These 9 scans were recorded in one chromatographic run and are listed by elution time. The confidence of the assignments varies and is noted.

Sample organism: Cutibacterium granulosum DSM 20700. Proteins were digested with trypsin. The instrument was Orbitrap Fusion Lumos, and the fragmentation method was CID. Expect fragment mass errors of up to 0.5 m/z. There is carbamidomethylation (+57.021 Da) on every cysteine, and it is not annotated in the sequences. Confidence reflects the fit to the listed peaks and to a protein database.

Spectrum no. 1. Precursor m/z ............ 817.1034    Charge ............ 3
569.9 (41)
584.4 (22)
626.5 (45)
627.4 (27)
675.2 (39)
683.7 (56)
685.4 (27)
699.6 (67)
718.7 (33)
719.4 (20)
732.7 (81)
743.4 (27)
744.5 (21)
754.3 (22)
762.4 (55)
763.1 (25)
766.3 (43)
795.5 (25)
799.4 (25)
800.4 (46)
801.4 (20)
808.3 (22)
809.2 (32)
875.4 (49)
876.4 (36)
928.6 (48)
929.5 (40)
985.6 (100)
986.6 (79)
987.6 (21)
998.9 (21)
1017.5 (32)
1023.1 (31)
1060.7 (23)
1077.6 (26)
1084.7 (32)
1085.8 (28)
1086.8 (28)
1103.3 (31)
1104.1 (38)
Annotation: [(569.9, "b10++"), (584.4, "b17+++"), (626.5, "b11++"), (699.6, "y7"), (732.7, "b13++"), (800.4, "y8"), (801.4, "y8 13C"), (875.4, "b17++"), (928.6, "y10 or b8"), (985.6, "y11"), (986.6, "y11 13C"), (1017.5, "b20++"), (1084.7, "y12"), (1103.3, "b22++")]
Suggested sequence: AMQEHGHHPLLLVGGATGLIGDPK with an M+1 precursor (good, 90%)
Modifications: none | Monoisotopic mass: 2447.2743 Da | Share of listed intensity explained: 47% | Source protein: Tyrosine--tRNA ligase (tyrS, U1F7P7)

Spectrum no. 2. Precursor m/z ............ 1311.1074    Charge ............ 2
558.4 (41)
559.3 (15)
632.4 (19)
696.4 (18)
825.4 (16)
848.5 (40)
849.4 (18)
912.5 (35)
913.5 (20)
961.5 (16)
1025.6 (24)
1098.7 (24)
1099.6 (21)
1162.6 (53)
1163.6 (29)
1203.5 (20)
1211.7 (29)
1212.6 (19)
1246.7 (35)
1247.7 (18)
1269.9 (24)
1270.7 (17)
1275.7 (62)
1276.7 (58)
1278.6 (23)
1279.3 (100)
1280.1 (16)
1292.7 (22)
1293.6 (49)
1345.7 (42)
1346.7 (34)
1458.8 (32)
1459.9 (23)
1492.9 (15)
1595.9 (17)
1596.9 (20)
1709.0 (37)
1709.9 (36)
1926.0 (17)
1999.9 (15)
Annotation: [(558.4, "b5"), (559.3, "b5 13C"), (696.4, "y6"), (825.4, "y7"), (912.5, "y8"), (913.5, "y8 13C"), (1025.6, "y9"), (1162.6, "y10"), (1163.6, "y10 13C"), (1203.5, "y21++"), (1275.7, "y11"), (1276.7, "y11 13C"), (1345.7, "b12"), (1346.7, "b12 13C"), (1458.8, "b13"), (1459.9, "b13 13C"), (1595.9, "b14"), (1596.9, "b14 13C"), (1709.0, "b15"), (1709.9, "b15 13C")]
Suggested sequence: SKINDGTSYYTDIHLSESGM[Oxidation]MVR with an M+1 precursor (tentative, 45%); or SKINDGTSYYTDIHLSESGMM[Oxidation]VR with an M+1 precursor (tentative, 45%)

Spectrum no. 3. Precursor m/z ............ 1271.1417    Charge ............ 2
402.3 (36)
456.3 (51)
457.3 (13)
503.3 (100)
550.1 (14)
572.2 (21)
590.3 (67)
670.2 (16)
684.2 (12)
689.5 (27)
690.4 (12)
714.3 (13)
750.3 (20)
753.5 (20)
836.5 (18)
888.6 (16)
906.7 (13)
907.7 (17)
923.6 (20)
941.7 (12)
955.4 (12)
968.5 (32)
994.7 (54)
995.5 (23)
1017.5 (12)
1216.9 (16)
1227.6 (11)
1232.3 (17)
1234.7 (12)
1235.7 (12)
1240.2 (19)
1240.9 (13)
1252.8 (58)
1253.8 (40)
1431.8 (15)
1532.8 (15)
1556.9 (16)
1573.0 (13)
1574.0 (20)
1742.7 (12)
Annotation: [(402.3, "y3"), (456.3, "b4"), (457.3, "b4 13C"), (689.5, "y6"), (690.4, "y6 13C"), (968.5, "b9"), (1431.8, "b14"), (1573.0, "y14")]
Suggested sequence: IRADQSAPEGHGLVLFCTADNLR with an M+1 precursor (tentative, 60%)

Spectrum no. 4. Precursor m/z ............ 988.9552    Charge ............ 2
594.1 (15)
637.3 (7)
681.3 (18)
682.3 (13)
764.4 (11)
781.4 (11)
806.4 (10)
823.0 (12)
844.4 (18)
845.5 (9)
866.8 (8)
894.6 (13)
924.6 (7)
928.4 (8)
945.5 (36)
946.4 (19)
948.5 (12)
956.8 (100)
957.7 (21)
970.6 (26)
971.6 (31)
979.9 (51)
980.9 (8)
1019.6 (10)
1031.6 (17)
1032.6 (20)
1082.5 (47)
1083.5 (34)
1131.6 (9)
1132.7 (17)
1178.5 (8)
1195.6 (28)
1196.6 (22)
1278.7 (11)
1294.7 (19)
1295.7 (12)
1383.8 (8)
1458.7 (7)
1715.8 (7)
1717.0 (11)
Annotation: [(681.3, "y6"), (764.4, "b6-NH3"), (781.4, "b6"), (844.4, "y7"), (845.5, "y7 13C"), (894.6, "b7"), (928.4, "y8-NH3"), (945.5, "y8"), (946.4, "y8 13C"), (979.9, "prec-H2O++"), (1031.6, "b8"), (1082.5, "y9"), (1083.5, "y9 13C"), (1132.7, "b9"), (1178.5, "y10-NH3"), (1195.6, "y10"), (1196.6, "y10 13C"), (1278.7, "b10-NH3"), (1294.7, "y11"), (1295.7, "b10"), (1715.8, "b14")]
Suggested sequence: FGQWYVLHTYSGM[Oxidation]ENK with an M+1 precursor (firm, 98%)
Modifications: oxidation on M13 | Monoisotopic mass: 1974.8934 Da | Share of listed intensity explained: 55% | Source protein: Transcription termination/antitermination protein NusG (nusG, U1EU03)

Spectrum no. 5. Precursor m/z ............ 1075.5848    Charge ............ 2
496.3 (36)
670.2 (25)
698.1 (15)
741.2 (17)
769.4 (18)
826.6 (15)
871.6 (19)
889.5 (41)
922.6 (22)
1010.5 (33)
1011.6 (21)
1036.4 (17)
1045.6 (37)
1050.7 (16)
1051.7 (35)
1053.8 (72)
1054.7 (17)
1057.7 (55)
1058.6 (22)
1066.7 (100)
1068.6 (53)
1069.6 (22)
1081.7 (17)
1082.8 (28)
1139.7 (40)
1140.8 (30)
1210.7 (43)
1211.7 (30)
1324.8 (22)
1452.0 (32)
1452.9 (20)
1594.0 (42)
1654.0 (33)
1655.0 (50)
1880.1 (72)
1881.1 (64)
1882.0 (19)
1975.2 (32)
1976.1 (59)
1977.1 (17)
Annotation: [(496.3, "b4"), (670.2, "y6 or a6"), (769.4, "b7"), (826.6, "b8"), (922.6, "b9-NH3"), (1010.5, "b10"), (1011.6, "b10 13C"), (1050.7, "y10-H2O"), (1068.6, "y10"), (1069.6, "y10 13C"), (1081.7, "b11"), (1139.7, "y11"), (1140.8, "y11 13C"), (1210.7, "y12"), (1211.7, "y12 13C"), (1452.0, "y15"), (1452.9, "y15 13C"), (1654.0, "y17"), (1880.1, "y19"), (1881.1, "y19 13C"), (1975.2, "b20")]
Suggested sequence: IRPEAMAGLAAPTSILGTSHR with an M+1 precursor (firm, 99%)
Modifications: none | Monoisotopic mass: 2148.1474 Da | Share of listed intensity explained: 50% | Source protein: Phosphoserine aminotransferase (serC, A0A9X5LTG5)

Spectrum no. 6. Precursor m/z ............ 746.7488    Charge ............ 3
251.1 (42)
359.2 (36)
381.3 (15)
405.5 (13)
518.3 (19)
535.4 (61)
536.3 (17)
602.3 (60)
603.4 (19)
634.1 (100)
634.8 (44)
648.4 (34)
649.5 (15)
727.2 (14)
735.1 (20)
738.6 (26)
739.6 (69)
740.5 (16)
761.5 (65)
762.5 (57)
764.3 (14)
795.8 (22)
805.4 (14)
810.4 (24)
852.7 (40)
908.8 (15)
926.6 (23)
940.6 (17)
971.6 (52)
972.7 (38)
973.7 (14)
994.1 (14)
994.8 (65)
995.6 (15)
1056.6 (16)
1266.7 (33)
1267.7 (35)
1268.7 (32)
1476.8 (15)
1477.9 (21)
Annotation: [(251.1, "b2"), (359.2, "y3"), (381.3, "b7++"), (518.3, "b5-NH3"), (535.4, "b5"), (536.3, "b5 13C"), (602.3, "y6"), (603.4, "y6 13C"), (634.1, "y12++"), (648.4, "b6"), (649.5, "b6 13C"), (761.5, "b7"), (795.8, "y15++"), (810.4, "y8"), (908.8, "y17++"), (971.6, "b9"), (972.7, "b9 13C"), (994.1, "y19++"), (1056.6, "y10"), (1266.7, "y12"), (1476.8, "y14")]
Suggested sequence: HLGNILLPIPLMDAHGADALR with an M+1 precursor (good, 85%); or HLGN[Deamidated]ILLPIPLMDAHGADALR (speculative, 10%)
Modifications: none | Monoisotopic mass: 2236.2150 Da | Share of listed intensity explained: 56% | Source protein: Isoleucine--tRNA ligase (ileS, A0A9X5LTS6)

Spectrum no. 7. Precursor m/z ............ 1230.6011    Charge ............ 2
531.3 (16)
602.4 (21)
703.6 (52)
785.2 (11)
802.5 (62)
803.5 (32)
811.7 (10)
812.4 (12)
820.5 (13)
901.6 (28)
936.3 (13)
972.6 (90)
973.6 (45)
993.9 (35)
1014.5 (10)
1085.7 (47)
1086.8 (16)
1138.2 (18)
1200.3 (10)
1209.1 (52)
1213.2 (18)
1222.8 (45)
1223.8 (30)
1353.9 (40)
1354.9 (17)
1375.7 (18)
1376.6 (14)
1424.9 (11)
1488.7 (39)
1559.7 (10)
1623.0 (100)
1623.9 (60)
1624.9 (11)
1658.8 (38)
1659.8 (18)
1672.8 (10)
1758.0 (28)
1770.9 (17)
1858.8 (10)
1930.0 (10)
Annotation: [(531.3, "y4"), (602.4, "y5"), (703.6, "y6"), (802.5, "y7"), (803.5, "y7 13C"), (812.4, "y15++"), (820.5, "b8-H2O"), (901.6, "y8"), (936.3, "y17++"), (972.6, "y9"), (973.6, "y9 13C"), (993.9, "y18++"), (1085.7, "y10"), (1086.8, "y10 13C"), (1138.2, "y21++"), (1222.8, "y11"), (1223.8, "y11 13C"), (1353.9, "y12"), (1354.9, "y12 13C"), (1375.7, "b13"), (1376.6, "b13 13C"), (1424.9, "y13"), (1488.7, "b14"), (1559.7, "b15"), (1623.0, "y15"), (1623.9, "y15 13C"), (1658.8, "b16"), (1659.8, "b16 13C"), (1758.0, "b17"), (1930.0, "b19")]
Suggested sequence: GQSSN[Deamidated]DTFPTAMHIAVVTAINER (tentative, 40%)

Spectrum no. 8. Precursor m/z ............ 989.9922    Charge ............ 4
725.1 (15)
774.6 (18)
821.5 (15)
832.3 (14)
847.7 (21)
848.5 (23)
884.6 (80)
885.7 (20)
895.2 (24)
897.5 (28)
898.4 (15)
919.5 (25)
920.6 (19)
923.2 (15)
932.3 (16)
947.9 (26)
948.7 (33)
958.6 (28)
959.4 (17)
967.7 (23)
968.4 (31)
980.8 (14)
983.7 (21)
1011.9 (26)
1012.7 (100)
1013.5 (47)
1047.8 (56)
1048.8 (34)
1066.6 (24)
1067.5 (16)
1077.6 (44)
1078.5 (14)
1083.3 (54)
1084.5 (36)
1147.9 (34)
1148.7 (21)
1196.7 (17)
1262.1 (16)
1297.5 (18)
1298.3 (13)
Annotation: [(725.1, "y12++"), (774.6, "y13++"), (832.3, "b16++"), (897.5, "y15++"), (919.5, "b9"), (932.3, "b18++"), (967.7, "b19++"), (983.7, "y17++"), (1011.9, "y18++"), (1047.8, "y19++"), (1066.6, "b10"), (1067.5, "b10 13C"), (1083.3, "y20++"), (1147.9, "y21++"), (1196.7, "y10"), (1262.1, "y23++"), (1297.5, "y24++")]
Suggested sequence: VKETAFSGVFPTVADLEAAGATVFVHDPM[Oxidation]FTDEELAK with an M+1 precursor (good, 90%)
Modifications: oxidation on M29 | Monoisotopic mass: 3954.9237 Da | Share of listed intensity explained: 38% | Source protein: Nucleotide sugar dehydrogenase (H641_03702, U1GK67)

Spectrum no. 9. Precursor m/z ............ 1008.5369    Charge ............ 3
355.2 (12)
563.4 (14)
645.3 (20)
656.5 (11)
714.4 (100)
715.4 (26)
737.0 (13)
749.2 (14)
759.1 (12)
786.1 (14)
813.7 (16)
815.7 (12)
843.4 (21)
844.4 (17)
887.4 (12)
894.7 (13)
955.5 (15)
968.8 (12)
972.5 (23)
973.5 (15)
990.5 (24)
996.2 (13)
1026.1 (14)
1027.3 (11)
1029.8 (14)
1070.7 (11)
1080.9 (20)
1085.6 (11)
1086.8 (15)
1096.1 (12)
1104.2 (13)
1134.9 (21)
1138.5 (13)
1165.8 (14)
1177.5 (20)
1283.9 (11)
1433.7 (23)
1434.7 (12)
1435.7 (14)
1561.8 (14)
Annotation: [(714.4, "y6"), (749.2, "b16++"), (843.4, "y7"), (955.5, "y8-NH3"), (972.5, "y8"), (973.5, "y8 13C"), (1026.1, "b21++"), (1085.6, "y9")]
Suggested sequence: SLGSAN[Deamidated]AINVVQATVAALQQLEEPEEIAR with an M+1 precursor (speculative, 30%); or SLGSANAINVVQATVAALQQLEEPEEIAR with an M+2 precursor (speculative, 20%); or SLGSANAIN[Deamidated]VVQATVAALQQLEEPEEIAR with an M+1 precursor (speculative, 5%)